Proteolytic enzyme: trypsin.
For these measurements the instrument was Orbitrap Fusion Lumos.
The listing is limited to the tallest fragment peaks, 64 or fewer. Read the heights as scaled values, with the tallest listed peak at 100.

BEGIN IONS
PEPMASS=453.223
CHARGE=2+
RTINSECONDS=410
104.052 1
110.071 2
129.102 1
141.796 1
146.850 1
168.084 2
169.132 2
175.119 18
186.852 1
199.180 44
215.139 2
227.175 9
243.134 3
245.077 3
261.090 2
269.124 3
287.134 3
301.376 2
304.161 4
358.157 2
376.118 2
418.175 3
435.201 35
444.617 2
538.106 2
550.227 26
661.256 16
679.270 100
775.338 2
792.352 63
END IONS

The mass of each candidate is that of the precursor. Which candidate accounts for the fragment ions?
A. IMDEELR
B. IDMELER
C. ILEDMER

C
The counts of b and y ions that match are 2 for A, 3 for B and 7 for C.

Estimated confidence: 99%
Peaks accounted for:
104.052: immonium M
175.119: y1
199.180: a2
215.139: int(LE-CO)
227.175: b2
243.134: int(LE)
245.077: int(ED)
261.090: int(ME)
287.134: y2-NH3
304.161: y2
358.157: int(LED)
376.118: int(EDM)
418.175: y3-NH3
435.201: y3
550.227: y4
661.256: y5-H2O
679.270: y5
792.352: y6